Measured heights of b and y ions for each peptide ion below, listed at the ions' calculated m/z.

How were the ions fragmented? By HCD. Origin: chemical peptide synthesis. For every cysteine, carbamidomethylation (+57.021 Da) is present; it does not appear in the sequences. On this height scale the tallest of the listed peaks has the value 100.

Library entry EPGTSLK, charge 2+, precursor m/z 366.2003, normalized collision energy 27
147.113 39 = y1
224.642 1 = y4²⁺
253.153 1 = y5²⁺
260.197 17 = y2
301.679 22 = y6²⁺
347.229 43 = y3
448.277 9 = y4
505.298 100 = y5
602.351 3 = y6

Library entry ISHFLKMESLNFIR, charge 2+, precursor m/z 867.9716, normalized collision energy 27
175.119 25 = y1
338.182 51 = b3
485.251 62 = b4
549.314 8 = y4
598.335 58 = b5
699.384 8 = y11²⁺
726.430 10 = b6
749.430 12 = y6
767.914 100 = y12²⁺
811.430 46 = y13²⁺
878.473 27 = y7
1009.514 77 = y8
1137.609 100 = y9
1250.693 62 = y10
1397.761 35 = y11

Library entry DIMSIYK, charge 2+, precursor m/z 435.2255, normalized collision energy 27
147.113 6 = y1
229.118 18 = b2
310.176 25 = y2
321.170 1 = y5²⁺
360.159 1 = b3
377.712 1 = y6²⁺
423.260 5 = y3
447.191 1 = b4
510.292 24 = y4
641.333 100 = y5
754.417 1 = y6

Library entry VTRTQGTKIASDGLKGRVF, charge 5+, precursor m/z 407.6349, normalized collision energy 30
166.086 23 = y1
179.116 1 = b3²⁺
201.123 3 = b2
265.155 2 = y2
303.690 22 = y5²⁺
360.232 6 = y6²⁺
388.742 63 = y7²⁺
421.256 5 = y3
430.922 4 = y12³⁺
436.751 2 = b8²⁺
446.256 10 = y8²⁺
458.272 2 = b4
478.277 100 = y4
483.612 4 = y14³⁺
489.772 31 = y9²⁺
525.291 89 = y10²⁺
526.298 18 = y15³⁺
528.812 1 = b10²⁺
559.981 2 = y16³⁺
581.833 57 = y11²⁺
586.331 3 = b5
606.372 63 = y5
643.352 2 = b6
645.880 12 = y12²⁺
719.456 4 = y6
744.400 3 = b7
776.478 10 = y7
891.505 3 = y8
978.537 6 = y9
1049.574 5 = y10
1162.658 1 = y11

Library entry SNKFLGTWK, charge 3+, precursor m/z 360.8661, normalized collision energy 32
147.113 74 = y1
202.082 22 = b2
217.624 6 = y3²⁺
330.177 22 = b3
333.192 94 = y2
434.240 25 = y3
477.246 87 = b4
491.261 100 = y4
604.345 24 = y5
751.414 23 = y6

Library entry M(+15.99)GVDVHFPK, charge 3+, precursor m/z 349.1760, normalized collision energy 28
122.586 1 = y2²⁺
147.113 79 = y1
196.121 3 = y3²⁺
205.064 6 = b2
244.166 100 = y2
264.650 86 = y4²⁺
304.133 7 = b3
314.184 93 = y5²⁺
371.698 57 = y6²⁺
391.234 89 = y3
419.159 9 = b4
421.232 13 = y7²⁺
449.743 12 = y8²⁺
518.228 12 = b5
528.293 42 = y4
627.361 9 = y5
742.388 28 = y6

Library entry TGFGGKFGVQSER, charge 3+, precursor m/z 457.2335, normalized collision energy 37
159.076 22 = b2
175.119 28 = y1
304.162 7 = y2
306.145 1 = b3
391.194 17 = y3
475.756 8 = y8²⁺
504.267 3 = y9²⁺
519.252 31 = y4
532.778 10 = y10²⁺
606.312 3 = y11²⁺
618.321 14 = y5
634.823 2 = y12²⁺
675.342 90 = y6
752.373 1 = b8
822.410 100 = y7
950.505 4 = y8
1007.527 6 = y9
1064.548 10 = y10

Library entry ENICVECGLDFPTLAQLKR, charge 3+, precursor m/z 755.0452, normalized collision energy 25
175.119 6 = y1
244.093 41 = b2
303.214 2 = y2
308.200 1 = y5²⁺
357.177 12 = b3
364.742 1 = y6²⁺
416.298 3 = y3
463.793 20 = y8²⁺
517.208 6 = b4
537.327 13 = y9²⁺
544.357 3 = y4
594.840 7 = y10²⁺
615.394 9 = y5
616.276 5 = b5
651.382 2 = y11²⁺
679.893 21 = y12²⁺
728.478 3 = y6
745.319 3 = b6
759.909 46 = y13²⁺
824.430 100 = y14²⁺
829.525 4 = y7
873.964 84 = y15²⁺
905.349 1 = b7
926.578 37 = y8
953.979 92 = y16²⁺
962.371 2 = b8
1010.521 26 = y17²⁺
1073.647 16 = y9
1188.674 8 = y10
1190.482 2 = b10
1301.758 1 = y11
1358.779 2 = y12
1518.810 2 = y13
1647.852 1 = y14

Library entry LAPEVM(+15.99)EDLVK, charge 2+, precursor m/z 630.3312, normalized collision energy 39
147.113 100 = y1
185.128 33 = b2
246.181 42 = y2
282.181 1 = b3
359.265 38 = y3
411.224 5 = b4
425.223 2 = y7²⁺
474.292 32 = y4
538.271 51 = y9²⁺
603.335 28 = y5
750.370 37 = y6
849.439 52 = y7
978.481 44 = y8
1075.534 14 = y9

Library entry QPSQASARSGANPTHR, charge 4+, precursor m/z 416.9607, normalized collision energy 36
175.119 62 = y1
255.643 42 = y4²⁺
312.178 76 = y2
413.226 77 = y3
498.260 40 = y9²⁺
510.278 100 = y4
512.246 34 = b5
521.257 12 = b11²⁺
533.779 13 = y10²⁺
577.295 36 = y11²⁺
612.813 47 = y12²⁺
839.412 8 = y8

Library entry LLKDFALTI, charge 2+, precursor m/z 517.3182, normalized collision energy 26
132.102 35 = y1
227.175 13 = b2
233.150 100 = y2
344.705 2 = b6²⁺
346.234 3 = y3
355.270 1 = b3
401.247 4 = b7²⁺
451.771 23 = b8²⁺
470.297 5 = b4
617.366 5 = b5
688.403 32 = b6
801.487 84 = b7
807.461 36 = y7
902.535 34 = b8
920.545 8 = y8

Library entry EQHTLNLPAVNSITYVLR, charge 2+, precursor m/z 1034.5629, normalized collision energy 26
175.119 4 = y1
387.271 2 = y3
395.167 16 = b3
496.215 13 = b4
550.335 3 = y4
609.299 9 = b5
616.854 2 = y11²⁺
651.382 4 = y5
723.342 14 = b6
836.426 40 = b7
851.499 3 = y7
906.012 27 = y16²⁺
965.541 8 = y8
1004.516 2 = b9
1064.610 5 = y9
1103.584 3 = b10
1135.647 3 = y10
1232.700 100 = y11
1345.784 15 = y12
1459.827 25 = y13
1572.911 13 = y14
1673.958 11 = y15